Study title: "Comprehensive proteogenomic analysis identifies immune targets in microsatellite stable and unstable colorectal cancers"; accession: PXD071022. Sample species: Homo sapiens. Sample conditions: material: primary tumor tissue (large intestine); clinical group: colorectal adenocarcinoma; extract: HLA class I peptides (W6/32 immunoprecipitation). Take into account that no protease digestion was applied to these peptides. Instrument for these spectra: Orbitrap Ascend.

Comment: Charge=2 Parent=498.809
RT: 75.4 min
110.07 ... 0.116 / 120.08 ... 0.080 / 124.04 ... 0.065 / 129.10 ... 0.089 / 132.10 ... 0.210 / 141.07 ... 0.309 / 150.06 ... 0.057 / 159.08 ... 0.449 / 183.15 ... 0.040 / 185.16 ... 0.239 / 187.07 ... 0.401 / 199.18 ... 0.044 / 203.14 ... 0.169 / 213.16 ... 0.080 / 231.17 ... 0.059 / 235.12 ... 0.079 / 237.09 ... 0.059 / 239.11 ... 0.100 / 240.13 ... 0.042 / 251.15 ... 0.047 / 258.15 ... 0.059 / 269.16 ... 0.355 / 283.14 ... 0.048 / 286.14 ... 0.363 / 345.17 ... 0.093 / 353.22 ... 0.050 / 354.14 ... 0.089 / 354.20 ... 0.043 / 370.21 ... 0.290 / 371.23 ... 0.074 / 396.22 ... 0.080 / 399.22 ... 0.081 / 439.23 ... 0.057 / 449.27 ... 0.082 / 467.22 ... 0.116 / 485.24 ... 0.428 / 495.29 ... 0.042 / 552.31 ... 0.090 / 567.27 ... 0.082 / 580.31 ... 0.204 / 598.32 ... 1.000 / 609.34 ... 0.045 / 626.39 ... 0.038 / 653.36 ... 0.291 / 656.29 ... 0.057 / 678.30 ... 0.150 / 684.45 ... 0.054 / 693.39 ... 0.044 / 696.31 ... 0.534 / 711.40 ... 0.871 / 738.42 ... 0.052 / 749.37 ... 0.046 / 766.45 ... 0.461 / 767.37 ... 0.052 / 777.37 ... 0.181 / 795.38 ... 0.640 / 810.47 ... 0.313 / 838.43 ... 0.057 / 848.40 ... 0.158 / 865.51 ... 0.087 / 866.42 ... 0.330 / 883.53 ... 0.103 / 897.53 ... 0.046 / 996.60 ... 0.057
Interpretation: KEIPGGALVL
Assignment confidence: 0.90
Could also be: none in contention
Molecular formula: C46H81N11O13; Share of listed intensity explained: 13%; Bond coverage: 5 of 9; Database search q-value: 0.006; Protein match: Protein FAM3D (FAM3D, Q96BQ1); Residues: 134-143; Species: Homo sapiens; Measured neutral mass: 995.603 Da; Order taken from the database: K1-E2, P4-A7
Labelled peaks:
132.10  y1+
213.16  y2-H2O+
231.17  y2+
240.13  b2-H2O+
258.15  b2+
353.22  b3-H2O+
354.20  b3-NH3+
371.23  b3+
626.39  y7+
653.36  b7+
766.45  b8+
865.51  b9+
Apparently also in the isolation window: GEVLIDTHL, 2+, precursor 498.77. Ions: b2+ 187.07, y2+ 269.16, b3+ 286.14, y3+ 370.21, b4+ 399.22, y4+ 485.24, y5+ 598.32, y6+ 711.40, y7+ 810.47